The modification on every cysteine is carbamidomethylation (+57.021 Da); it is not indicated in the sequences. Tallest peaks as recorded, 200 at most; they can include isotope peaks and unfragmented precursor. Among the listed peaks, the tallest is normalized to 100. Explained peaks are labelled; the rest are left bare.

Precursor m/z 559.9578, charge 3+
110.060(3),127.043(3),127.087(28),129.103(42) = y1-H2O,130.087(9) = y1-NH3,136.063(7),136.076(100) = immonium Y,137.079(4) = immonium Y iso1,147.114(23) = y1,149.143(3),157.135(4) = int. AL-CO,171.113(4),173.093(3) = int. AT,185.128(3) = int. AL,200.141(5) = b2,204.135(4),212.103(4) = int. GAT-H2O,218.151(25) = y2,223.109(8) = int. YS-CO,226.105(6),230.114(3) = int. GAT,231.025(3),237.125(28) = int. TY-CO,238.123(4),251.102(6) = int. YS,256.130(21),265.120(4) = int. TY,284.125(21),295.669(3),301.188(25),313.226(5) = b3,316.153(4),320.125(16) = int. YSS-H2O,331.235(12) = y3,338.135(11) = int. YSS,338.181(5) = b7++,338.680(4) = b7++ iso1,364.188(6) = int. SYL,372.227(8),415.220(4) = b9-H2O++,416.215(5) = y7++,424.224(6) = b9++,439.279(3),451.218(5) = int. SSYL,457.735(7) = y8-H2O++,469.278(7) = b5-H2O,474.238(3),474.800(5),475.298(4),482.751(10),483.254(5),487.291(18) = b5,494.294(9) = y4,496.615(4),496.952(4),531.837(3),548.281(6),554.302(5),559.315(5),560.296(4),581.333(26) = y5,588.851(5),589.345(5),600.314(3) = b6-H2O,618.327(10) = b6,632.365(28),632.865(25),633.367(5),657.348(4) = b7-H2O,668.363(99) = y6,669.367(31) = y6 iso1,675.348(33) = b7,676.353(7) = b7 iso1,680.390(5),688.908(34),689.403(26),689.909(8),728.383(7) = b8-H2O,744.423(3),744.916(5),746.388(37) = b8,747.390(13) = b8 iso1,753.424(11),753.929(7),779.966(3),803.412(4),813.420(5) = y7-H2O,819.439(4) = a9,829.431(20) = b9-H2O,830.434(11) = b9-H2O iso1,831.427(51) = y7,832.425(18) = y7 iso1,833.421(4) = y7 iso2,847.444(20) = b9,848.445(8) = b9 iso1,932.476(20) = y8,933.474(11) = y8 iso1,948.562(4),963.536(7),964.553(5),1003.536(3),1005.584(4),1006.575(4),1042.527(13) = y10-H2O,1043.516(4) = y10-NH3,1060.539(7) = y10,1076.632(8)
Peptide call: KALSSMGATYSSYLAK (very high)
PTMs: none; Chemical formula: C74H120N18O24S; Mass error: +4.3 ppm; Share of listed intensity explained: 67%; Bond coverage: 13 of 15; Precursor neutral mass: 1676.852 Da; Residues whose order the peaks leave open: K1-A2

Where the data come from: The study covers Anolis carolinensis and Pogona vitticeps. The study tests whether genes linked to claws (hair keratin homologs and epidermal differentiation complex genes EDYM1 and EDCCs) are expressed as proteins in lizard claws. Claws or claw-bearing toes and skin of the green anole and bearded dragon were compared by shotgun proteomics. Experimental condition: material: back skin. Digestion was done with trypsin. MS2 spectra: HCD, acquired on Orbitrap Exploris 480.